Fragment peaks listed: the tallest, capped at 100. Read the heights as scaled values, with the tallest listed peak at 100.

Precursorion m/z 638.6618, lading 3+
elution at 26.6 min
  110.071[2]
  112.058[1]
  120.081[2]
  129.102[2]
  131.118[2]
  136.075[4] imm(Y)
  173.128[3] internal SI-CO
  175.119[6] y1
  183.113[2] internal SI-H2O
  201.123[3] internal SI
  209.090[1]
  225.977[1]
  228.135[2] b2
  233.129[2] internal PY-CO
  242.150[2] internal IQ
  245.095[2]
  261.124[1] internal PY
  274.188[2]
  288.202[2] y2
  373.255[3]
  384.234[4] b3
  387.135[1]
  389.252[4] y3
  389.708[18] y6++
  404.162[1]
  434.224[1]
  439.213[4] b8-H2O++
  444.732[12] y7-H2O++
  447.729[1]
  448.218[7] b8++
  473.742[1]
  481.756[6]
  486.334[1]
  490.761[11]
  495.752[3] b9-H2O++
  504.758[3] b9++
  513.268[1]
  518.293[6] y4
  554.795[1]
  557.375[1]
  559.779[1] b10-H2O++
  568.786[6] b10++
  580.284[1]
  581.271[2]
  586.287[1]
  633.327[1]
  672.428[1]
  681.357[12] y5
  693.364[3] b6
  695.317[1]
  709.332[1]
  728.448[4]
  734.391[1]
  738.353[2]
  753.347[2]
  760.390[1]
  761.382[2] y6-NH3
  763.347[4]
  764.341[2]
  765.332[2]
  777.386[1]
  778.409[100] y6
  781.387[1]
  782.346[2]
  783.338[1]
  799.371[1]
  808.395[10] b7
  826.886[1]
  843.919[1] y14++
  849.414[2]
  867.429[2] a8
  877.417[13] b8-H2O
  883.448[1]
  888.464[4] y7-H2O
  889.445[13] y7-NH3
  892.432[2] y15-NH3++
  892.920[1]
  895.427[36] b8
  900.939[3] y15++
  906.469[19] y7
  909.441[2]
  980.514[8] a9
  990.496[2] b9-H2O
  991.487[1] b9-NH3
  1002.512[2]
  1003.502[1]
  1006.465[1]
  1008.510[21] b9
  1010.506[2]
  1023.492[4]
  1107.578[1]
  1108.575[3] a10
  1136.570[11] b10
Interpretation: INRPPDDSIQPYETIR (confidence 99%)
PTMs: none
Calculated monoisotopic mass: 1912.9643 Da
Mass error: -0.4 ppm
Backbone bonds with an ion: 13 of 15
Neutral mass: 1912.964 Da

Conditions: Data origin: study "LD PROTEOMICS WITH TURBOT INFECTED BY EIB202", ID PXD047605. Sample origin: Scophthalmus maximus. The sample: material: liver lipid droplets; time: 48 hours post-injection; treatment: PBS injection (control). enzyme=trypsin. For these measurements the instrument was Q Exactive HF and fragmentation was done by HCD.